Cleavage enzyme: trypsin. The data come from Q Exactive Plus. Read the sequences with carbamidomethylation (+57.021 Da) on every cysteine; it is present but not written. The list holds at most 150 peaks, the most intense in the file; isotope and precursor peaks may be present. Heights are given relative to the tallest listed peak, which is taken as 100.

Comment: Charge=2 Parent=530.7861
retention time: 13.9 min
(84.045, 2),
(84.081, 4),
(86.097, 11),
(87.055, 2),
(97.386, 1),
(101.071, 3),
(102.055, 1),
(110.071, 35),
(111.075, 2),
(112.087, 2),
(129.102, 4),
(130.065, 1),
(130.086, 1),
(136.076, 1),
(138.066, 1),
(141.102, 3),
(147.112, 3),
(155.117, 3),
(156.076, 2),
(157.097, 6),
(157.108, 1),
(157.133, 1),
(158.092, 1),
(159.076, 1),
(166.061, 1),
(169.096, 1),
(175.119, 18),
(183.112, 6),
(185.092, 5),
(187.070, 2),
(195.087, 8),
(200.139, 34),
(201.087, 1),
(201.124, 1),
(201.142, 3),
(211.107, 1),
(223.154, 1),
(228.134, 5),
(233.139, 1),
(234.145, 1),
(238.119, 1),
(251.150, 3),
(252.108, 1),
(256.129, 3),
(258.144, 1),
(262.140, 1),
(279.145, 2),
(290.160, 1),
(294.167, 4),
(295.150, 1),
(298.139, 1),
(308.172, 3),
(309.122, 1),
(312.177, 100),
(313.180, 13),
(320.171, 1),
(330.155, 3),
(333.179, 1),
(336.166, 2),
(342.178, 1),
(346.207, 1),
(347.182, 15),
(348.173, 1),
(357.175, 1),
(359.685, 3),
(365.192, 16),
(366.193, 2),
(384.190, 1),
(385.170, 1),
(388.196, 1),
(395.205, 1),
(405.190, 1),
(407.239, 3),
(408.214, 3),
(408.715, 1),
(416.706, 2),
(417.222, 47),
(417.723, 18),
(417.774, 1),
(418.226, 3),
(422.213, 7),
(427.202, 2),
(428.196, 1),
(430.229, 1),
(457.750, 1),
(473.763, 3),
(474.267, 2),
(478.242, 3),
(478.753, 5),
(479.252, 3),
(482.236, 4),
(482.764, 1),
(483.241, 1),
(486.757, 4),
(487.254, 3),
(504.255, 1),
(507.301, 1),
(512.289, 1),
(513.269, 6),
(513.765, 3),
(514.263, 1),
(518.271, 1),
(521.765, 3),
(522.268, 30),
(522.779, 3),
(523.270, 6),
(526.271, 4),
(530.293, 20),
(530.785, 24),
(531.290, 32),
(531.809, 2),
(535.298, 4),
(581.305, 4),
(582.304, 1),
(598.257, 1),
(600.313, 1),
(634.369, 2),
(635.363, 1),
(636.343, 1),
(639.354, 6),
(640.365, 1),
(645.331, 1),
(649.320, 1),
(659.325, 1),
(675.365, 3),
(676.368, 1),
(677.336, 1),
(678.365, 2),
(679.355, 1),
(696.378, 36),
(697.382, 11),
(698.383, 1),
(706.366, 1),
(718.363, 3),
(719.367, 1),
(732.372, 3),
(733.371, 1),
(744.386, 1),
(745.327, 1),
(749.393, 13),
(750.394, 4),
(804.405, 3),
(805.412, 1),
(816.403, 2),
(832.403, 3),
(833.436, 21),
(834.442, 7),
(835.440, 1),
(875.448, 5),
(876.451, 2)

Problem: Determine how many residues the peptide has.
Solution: Number of residues: 9.

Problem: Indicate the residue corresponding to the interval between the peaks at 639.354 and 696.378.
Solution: The spacing of 57.024 matches glycine (G), whose residue mass is 57.021.

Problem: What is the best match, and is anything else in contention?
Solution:
1. NIHGLVDHR, 0.99

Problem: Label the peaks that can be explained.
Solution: 86.097 -> immonium L/I, 87.055 -> a1, 110.071 -> immonium H, 111.075 -> immonium H+i, 112.087 -> immonium R-NH3, 157.108 -> y1-H2O, 158.092 -> y1-NH3, 175.119 -> y1, 195.087 -> int(HG), 200.139 -> a2, 201.142 -> a2+i, 211.107 -> b2-NH3, 223.154 -> int(IH-CO), 228.134 -> b2, 251.150 -> int(IH), 294.167 -> y2-H2O, 295.150 -> y2-NH3, 308.172 -> int(IHG), 312.177 -> y2, 313.180 -> y2+i, 347.182 -> b3-H2O, 365.192 -> b3, 366.193 -> b3+i, 405.190 -> b4-NH3, 407.239 -> int(HGLV), 408.214 -> y7-H2O^2, 408.715 -> y7-H2O^2+i, 417.222 -> y7^2, 417.723 -> y7^2+i, 418.226 -> y7^2+2i, 422.213 -> b4, 427.202 -> y3, 473.763 -> y8^2, 474.267 -> y8^2+i, 507.301 -> a5, 518.271 -> b5-NH3, 522.268 -> precursor-NH3^2, 526.271 -> y4, 530.785 -> precursor^2, 531.290 -> precursor^2+i, 535.298 -> b5, 634.369 -> b6, 639.354 -> y5, 678.365 -> y6-H2O, 679.355 -> y6-NH3, 696.378 -> y6, 697.382 -> y6+i, 698.383 -> y6+2i, 732.372 -> b7-NH3, 733.371 -> b7-NH3+i, 749.393 -> b7, 750.394 -> b7+i, 816.403 -> y7-NH3, 833.436 -> y7, 834.442 -> y7+i, 835.440 -> y7+2i